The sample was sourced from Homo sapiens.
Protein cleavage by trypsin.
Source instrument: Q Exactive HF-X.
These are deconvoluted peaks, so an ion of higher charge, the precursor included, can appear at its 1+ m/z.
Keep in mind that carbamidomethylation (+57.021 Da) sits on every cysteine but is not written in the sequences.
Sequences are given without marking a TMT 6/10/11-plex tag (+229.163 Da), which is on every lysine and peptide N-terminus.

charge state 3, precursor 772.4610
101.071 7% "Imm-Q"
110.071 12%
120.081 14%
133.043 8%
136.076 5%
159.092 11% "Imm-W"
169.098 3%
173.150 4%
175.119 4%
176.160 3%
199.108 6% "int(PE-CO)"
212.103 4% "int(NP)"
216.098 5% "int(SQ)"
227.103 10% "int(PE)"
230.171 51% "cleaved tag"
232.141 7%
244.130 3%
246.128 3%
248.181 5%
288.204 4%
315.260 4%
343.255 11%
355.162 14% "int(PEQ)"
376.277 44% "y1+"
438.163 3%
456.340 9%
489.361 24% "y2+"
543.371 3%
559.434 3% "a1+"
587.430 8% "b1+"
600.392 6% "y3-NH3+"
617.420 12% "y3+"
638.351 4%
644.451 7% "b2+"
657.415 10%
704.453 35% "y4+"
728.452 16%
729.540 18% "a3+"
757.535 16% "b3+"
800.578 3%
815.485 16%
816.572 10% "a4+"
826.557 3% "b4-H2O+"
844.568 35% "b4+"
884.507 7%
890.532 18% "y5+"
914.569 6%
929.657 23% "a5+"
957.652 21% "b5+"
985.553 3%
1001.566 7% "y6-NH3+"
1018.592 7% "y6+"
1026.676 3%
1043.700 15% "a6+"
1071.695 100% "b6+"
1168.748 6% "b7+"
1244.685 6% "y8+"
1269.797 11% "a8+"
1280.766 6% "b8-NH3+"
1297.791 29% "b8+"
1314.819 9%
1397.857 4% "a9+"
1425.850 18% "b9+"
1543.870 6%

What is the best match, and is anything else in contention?
KGISLNPEQWSQLK - 0.99

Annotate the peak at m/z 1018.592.
m/z 1018.592 = y6+; the last 6 residues (QWSQLK), charge 1+.

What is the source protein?
Activated RNA polymerase II transcriptional coactivator p15 (SUB1, P53999), residues 101 to 114.